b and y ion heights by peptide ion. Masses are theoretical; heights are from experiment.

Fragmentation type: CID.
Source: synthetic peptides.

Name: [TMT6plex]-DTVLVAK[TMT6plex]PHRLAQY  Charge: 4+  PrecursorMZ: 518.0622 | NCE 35
182.081(3) "y1"
345.197(2) "b1"
394.214(2) "y6 2+"
438.261(3) "y9 3+"
442.741(18) "y7 2+"
446.245(11) "b2"
471.284(13) "y10 3+"
473.962(2) "b9 3+"
508.979(9) "y11 3+"
525.996(3) "b10 3+"
545.313(48) "b3"
563.691(4) "b11 3+"
575.684(2) "y13 3+"
587.370(17) "b12 3+"
593.384(32) "b7 2+"
621.369(19) "y8 2+"
630.056(100) "b13 3+"
641.910(2) "b8 2+"
650.362(2) "y5"
656.888(59) "y9 2+"
658.397(54) "b4"
706.422(55) "y10 2+"
757.466(6) "b5"
762.964(20) "y11 2+"
787.421(2) "y6"
788.490(1) "b10 2+"
884.474(40) "y7"

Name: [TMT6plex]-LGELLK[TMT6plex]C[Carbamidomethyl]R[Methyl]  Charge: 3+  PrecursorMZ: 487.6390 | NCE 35
189.135(13) "y1"
343.254(10) "b1"
349.165(4) "y2"
353.715(4) "y3 2+"
400.276(8) "b2"
410.257(3) "y4 2+"
466.799(96) "y5 2+"
529.318(51) "b3"
531.321(4) "y6 2+"
556.876(100) "b6 2+"
559.831(56) "y7 2+"
636.891(67) "b7 2+"
642.402(23) "b4"
706.423(6) "y3"
755.486(9) "b5"
819.507(2) "y4"
1118.655(1) "y7"

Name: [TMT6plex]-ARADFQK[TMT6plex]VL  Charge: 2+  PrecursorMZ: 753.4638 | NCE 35
301.207(3) "b1"
457.308(9) "b2"
528.346(4) "b3"
588.428(9) "y3"
603.364(4) "y8 2+"
638.382(61) "b7 2+"
643.372(100) "b4"
687.917(63) "b8 2+"
716.487(6) "y4"
790.441(4) "b5"
863.555(98) "y5"
918.500(9) "b6"
978.582(7) "y6"
1049.619(14) "y7"
1205.720(1) "y8"

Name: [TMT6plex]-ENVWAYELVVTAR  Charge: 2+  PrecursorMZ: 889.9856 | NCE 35
347.204(2) "y3"
359.213(24) "b1"
446.272(13) "y4"
473.256(53) "b2"
475.769(2) "y8 2+"
511.287(1) "y9 2+"
545.341(15) "y5"
572.324(49) "b3"
604.327(3) "y10 2+"
653.861(2) "y11 2+"
658.425(34) "y6"
710.883(4) "y12 2+"
758.403(51) "b4"
787.467(22) "y7"
829.441(68) "b5"
950.531(37) "y8"
992.504(23) "b6"
1021.568(59) "y9"
1121.547(48) "b7"
1207.647(100) "y10"
1234.631(26) "b8"
1306.715(21) "y11"
1333.699(36) "b9"
1420.758(38) "y12"
1432.767(13) "b10"
1533.815(4) "b11"
1604.852(8) "b12"

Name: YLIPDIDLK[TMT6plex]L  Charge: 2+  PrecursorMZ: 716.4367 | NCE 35
277.155(15) "b2"
390.239(8) "b3"
473.295(1) "y6 2+"
487.292(2) "b4"
489.360(7) "y2"
521.821(100) "y7 2+"
578.363(30) "y8 2+"
602.318(15) "b5"
634.905(2) "y9 2+"
650.889(68) "b9 2+"
830.429(5) "b7"
943.513(2) "b8"
945.582(2) "y6"
1042.635(62) "y7"
1155.719(3) "y8"

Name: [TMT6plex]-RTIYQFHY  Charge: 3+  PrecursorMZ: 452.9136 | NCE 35
182.081(13) "y1"
300.705(3) "b3 2+"
319.140(5) "y2"
379.169(3) "y5 2+"
386.271(1) "b1"
435.711(3) "y6 2+"
446.266(13) "b5 2+"
466.208(1) "y3"
519.800(56) "b6 2+"
588.330(100) "b7 2+"
600.403(1) "b3"
757.330(1) "y5"
891.525(3) "b5"
1038.593(3) "b6"

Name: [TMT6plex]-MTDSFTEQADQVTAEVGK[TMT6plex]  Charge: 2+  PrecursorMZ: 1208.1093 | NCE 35
361.211(2) "b1"
376.276(5) "y1"
433.297(15) "y2"
462.258(5) "b2"
532.366(10) "y3"
577.285(42) "b3"
588.327(1) "y9 2+"
661.408(9) "y4"
664.317(8) "b4"
732.445(16) "y5"
811.386(9) "b5"
833.493(28) "y6"
912.433(5) "b6"
919.970(1) "y15 2+"
932.561(14) "y7"
977.484(3) "y16 2+"
1041.476(20) "b7"
1060.620(44) "y8"
1169.535(20) "b8"
1175.647(100) "y9"
1240.572(10) "b9"
1246.684(13) "y10"
1355.599(50) "b10"
1374.743(12) "y11"
1483.657(10) "b11"
1503.785(4) "y12"
1582.726(10) "b12"
1604.833(7) "y13"
1683.773(2) "b13"
1751.901(4) "y14"
1754.810(6) "b14"
1838.933(22) "y15"
1883.853(6) "b15"
1953.960(2) "y16"
1982.922(7) "b16"

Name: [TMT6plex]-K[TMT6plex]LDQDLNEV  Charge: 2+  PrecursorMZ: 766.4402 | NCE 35
472.302(4) "b4 2+"
529.816(64) "b5 2+"
586.358(15) "b6 2+"
587.428(5) "b1"
643.379(45) "b7 2+"
700.512(4) "b2"
707.901(100) "b8 2+"
717.341(13) "y6"
815.539(20) "b3"
943.598(2) "b4"
1058.625(5) "b5"
1171.709(4) "b6"
1285.752(2) "b7"

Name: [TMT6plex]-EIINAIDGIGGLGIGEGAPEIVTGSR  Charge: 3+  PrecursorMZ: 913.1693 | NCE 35
319.172(3) "y3"
359.213(2) "b1"
420.220(12) "y4"
429.738(1) "y8 2+"
472.297(5) "b2"
519.289(10) "y5"
558.288(2) "y11 2+"
585.381(12) "b3"
586.799(3) "y12 2+"
632.373(7) "y6"
643.341(3) "y13 2+"
671.852(7) "y14 2+"
699.424(8) "b4"
728.394(9) "y15 2+"
756.904(7) "y16 2+"
761.415(5) "y7"
770.461(10) "b5"
785.415(13) "y17 2+"
841.957(6) "y18 2+"
858.468(100) "y8"
870.468(18) "y19 2+"
883.545(31) "b6"
927.981(2) "y20 2+"
929.505(28) "y9"
986.527(35) "y10"
998.572(8) "b7"
1055.593(8) "b8"
1077.063(2) "y23 2+"
1115.569(11) "y11"
1168.677(42) "b9"
1172.591(36) "y12"
1225.699(9) "b10"
1282.720(4) "b11"
1285.675(4) "y13"
1342.696(7) "y14"
1395.804(17) "b12"
1452.826(7) "b13"
1512.802(1) "y16"
1565.910(5) "b14"
1569.823(1) "y17"
1751.974(1) "b16"
1880.033(4) "b18"

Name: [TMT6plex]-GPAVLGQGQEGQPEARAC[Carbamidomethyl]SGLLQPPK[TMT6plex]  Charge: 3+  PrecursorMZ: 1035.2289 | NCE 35
376.276(19) "y1"
455.282(5) "b3"
473.328(7) "y2"
554.350(9) "b4"
570.381(37) "y3"
667.434(8) "b5"
698.440(4) "y4"
724.456(3) "b6"
763.937(18) "y12 2+"
811.524(2) "y5"
852.514(5) "b7"
876.985(12) "y14 2+"
902.979(4) "b16 2+"
909.536(2) "b8"
924.608(2) "y6"
938.497(1) "b17 2+"
941.014(1) "y15 2+"
969.525(8) "y16 2+"
981.629(9) "y7"
1018.513(7) "b18 2+"
1068.661(2) "y8"
1090.539(2) "b20 2+"
1098.076(1) "y18 2+"
1126.586(8) "y19 2+"
1147.081(14) "b21 2+"
1166.637(9) "b10"
1190.616(3) "y20 2+"
1203.624(19) "b22 2+"
1219.126(14) "y21 2+"
1223.658(2) "b11"
1267.653(100) "b23 2+"
1275.668(13) "y22 2+"
1299.729(1) "y10"
1325.203(2) "y23 2+"
1351.717(11) "b12"
1409.248(7) "y25 2+"
1526.867(2) "y12"
1577.812(6) "b14"
1752.963(1) "y14"

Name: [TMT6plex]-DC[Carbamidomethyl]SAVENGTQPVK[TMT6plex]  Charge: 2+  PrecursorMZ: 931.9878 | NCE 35
345.197(13) "b1"
376.276(49) "y1"
475.344(4) "y2"
505.228(7) "b2"
572.397(100) "y3"
592.260(14) "b3"
636.361(3) "y10 2+"
663.297(36) "b4"
700.456(8) "y4"
759.893(36) "y12 2+"
762.365(40) "b5"
801.503(8) "y5"
858.525(30) "y6"
891.408(43) "b6"
972.568(30) "y7"
1005.451(21) "b7"
1062.472(7) "b8"
1101.610(24) "y8"
1163.520(16) "b9"
1200.679(12) "y9"
1271.716(7) "y10"
1291.579(53) "b10"
1358.748(5) "y11"
1388.631(1) "b11"
1487.700(18) "b12"
1518.778(9) "y12"

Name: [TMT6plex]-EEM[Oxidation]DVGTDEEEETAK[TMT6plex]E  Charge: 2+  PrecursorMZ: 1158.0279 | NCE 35
488.255(15) "b2"
505.318(22) "y2"
576.355(9) "y3"
597.290(3) "y8 2+"
635.291(9) "b3"
654.804(3) "y9 2+"
677.403(33) "y4"
705.328(6) "y10 2+"
750.318(44) "b4"
783.373(3) "y12 2+"
806.446(30) "y5"
840.886(16) "y13 2+"
849.386(35) "b5"
906.408(19) "b6"
914.404(11) "y14 2+"
935.488(30) "y6"
978.925(5) "y15 2+"
1007.455(14) "b7"
1064.531(44) "y7"
1084.501(100) "b15 2+"
1122.482(89) "b8"
1193.573(90) "y8"
1251.525(16) "b9"
1308.600(23) "y9"
1380.567(10) "b10"
1409.648(9) "y10"
1466.670(70) "y11"
1509.610(15) "b11"
1565.738(54) "y12"
1638.653(9) "b12"
1680.765(5) "y13"
1739.700(4) "b13"
1810.737(11) "b14"
1827.800(9) "y14"
1956.843(4) "y15"